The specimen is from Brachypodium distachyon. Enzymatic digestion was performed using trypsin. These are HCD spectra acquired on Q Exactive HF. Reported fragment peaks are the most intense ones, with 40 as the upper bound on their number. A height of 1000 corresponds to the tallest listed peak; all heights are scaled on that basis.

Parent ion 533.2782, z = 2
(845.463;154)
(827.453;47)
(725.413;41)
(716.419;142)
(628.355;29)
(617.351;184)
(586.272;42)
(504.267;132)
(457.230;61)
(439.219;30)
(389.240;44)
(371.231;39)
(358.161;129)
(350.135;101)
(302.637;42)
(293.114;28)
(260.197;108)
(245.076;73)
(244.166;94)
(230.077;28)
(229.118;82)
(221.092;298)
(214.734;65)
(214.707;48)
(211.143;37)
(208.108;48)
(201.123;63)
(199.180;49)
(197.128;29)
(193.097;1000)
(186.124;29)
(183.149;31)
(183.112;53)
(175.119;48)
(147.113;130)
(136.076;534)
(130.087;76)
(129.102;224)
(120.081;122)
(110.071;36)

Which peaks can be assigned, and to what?
y1-H2O = 129.102 | y1-NH3 = 130.087 | imm(Y) = 136.076 | y1 = 147.113 | a2 = 193.097 | internal-EV-CO = 201.123 | b2 = 221.092 | internal-EV = 229.118 | internal-DE = 245.076 | y2 = 260.197 | internal-YE = 293.114 | b3 = 350.135 | internal-IDE = 358.161 | y3-H2O = 371.231 | y3 = 389.240 | internal-EVID = 457.230 | y4 = 504.267 | y5 = 617.351 | y6 = 716.419 | y7-H2O = 827.453 | y7 = 845.463

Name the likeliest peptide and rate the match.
{"GYEVIDEIK": "confident, 99%"}

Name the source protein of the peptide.
Peroxidase (LOC100823836, I1IXQ8), residues 104 to 112 (not unique: other genes encoding it, 1).

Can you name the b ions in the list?
b2 and b3.

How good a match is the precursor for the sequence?
The theoretical value, m/z 533.2768, yields a relative error of +2.7 ppm.

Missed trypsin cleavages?
No site was missed.